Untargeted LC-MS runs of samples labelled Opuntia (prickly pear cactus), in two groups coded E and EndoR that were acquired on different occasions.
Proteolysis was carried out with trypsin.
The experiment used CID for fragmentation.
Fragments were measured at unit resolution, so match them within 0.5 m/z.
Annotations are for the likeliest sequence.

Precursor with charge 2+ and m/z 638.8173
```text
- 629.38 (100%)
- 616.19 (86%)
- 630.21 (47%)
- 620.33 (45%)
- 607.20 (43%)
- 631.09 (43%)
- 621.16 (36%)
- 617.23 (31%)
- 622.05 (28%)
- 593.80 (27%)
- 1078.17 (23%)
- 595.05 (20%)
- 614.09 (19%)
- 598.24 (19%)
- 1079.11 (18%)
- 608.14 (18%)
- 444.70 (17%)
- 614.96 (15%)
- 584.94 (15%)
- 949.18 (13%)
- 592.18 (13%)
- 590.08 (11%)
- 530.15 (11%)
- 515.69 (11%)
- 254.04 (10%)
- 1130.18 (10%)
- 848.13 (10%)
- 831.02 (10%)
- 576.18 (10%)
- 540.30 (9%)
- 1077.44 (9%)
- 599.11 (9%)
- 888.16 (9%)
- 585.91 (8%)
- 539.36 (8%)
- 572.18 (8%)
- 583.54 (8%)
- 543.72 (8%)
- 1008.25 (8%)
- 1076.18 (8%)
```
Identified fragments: y8 848.13; y9 +T 949.18; y10 +E 1078.17; b5 530.15; b11 1130.18; y6-H2O 614.09; parent-H2O²⁺ 629.38; y10 13C 1079.11
Ranked matches:
* VVETTDEGEAVK | 90%
Modified residues: none
Monoisotopic mass: 1275.6194 Da
Mass error: +0.5 ppm
Matched intensity: 24%
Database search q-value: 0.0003
Order not shown by the fragments: D6-V11